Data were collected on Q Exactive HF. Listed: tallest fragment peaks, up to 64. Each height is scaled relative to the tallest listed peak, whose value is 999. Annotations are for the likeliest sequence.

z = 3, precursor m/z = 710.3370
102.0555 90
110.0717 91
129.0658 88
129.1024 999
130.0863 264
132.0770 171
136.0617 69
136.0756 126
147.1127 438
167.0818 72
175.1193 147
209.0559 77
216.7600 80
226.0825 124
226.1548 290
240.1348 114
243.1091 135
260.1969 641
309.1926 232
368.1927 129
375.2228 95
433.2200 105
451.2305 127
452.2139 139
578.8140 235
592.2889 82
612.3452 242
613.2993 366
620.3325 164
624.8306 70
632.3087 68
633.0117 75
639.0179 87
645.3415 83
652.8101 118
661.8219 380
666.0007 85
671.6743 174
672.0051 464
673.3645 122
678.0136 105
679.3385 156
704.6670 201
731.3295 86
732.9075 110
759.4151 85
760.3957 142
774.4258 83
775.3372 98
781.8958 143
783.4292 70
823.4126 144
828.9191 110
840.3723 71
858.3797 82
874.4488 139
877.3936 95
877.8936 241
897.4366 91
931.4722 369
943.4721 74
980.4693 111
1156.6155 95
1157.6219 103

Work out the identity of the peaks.
imm E at 102.0555, y1-H2O at 129.1024, y1-NH3 at 130.0863, y1 at 147.1127, y2 at 260.1969, b3-H2O at 368.1927, y3 at 375.2228, y11 2+ at 578.8140, y12-H3PO4 2+ at 620.3325, internal PKT(+79.97)PK at 632.3087, precursor-NH3 3+ at 704.6670, y14-H3PO4 2+ at 732.9075, b6-NH3 at 775.3372, y14 2+ at 781.8958, y15-H3PO4 2+ at 823.4126, y8 at 874.4488, b15 2+ at 877.8936, y9 at 931.4722, y11 at 1156.6155, y11 isotope at 1157.6219

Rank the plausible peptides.
QEKT(+79.97)PKT(+79.97)PKGPSSVEDIK (secure, 99%)